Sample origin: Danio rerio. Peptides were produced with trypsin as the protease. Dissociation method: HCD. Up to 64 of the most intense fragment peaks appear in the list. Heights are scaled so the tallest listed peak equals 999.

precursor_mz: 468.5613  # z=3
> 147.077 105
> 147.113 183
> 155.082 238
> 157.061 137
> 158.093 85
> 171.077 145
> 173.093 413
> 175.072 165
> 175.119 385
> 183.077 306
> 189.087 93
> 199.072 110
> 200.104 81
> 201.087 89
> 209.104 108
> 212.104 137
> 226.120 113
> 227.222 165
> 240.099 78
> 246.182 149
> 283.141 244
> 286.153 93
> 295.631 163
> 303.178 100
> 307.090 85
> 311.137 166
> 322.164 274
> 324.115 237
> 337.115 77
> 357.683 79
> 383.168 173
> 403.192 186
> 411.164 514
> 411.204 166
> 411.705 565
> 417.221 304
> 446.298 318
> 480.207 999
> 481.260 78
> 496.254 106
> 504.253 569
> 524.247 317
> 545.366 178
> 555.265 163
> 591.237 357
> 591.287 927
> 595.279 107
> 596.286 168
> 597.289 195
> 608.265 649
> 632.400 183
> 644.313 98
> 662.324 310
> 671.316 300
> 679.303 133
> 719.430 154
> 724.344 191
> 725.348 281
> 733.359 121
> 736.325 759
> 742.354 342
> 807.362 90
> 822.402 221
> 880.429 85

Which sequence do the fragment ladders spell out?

The precursor has m/z 468.5613 and charge 3+, which gives a neutral mass of 1402.662 Da.

y ions, from the C-terminus, starting at water plus a proton (19.018):
y1 175.119: +156.101 = R
y2 303.178: +128.059 = Q
y3 417.221: +114.043 = N
y4 504.253: +87.032 = S
y5 591.287: +87.034 = S
y6 662.324: +71.037 = A
y7 733.359: +71.035 = A
y8 880.429: +147.070 = F
Gap between the last y ion and the whole peptide (MH+): 523.24 = an unassigned stretch

With a proton (1.007) as the starting point, the b ladder from the N-terminus reads:
b ion 411.164: +410.157 = an unassigned stretch
b ion 524.247: +113.083 = L/I
b ion 671.316: +147.069 = F
b ion 742.354: +71.038 = A

What the steps support is [gap 410.157]LFAASSNQR; they leave the rest open. Leu and Ile weigh the same, so both are written L.

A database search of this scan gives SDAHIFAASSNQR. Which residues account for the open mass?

The gap of 410.157 is SDAH, calculated 410.155.
Total: 1402.659 Da calculated, 1402.662 Da from the precursor.

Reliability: 99%
Fragment assignments:
y1	175.12
y2	303.18
y3	417.22
y4	504.25
y5	591.29
y6	662.32
y7	733.36
y8	880.43
b4	411.16
b5	524.25
b6	671.32
b7	742.35
y1-NH3	158.09
y2-NH3	286.15
y6-H2O	644.31
b7-H2O	724.34
a2	175.07
a4	383.17
a5	496.25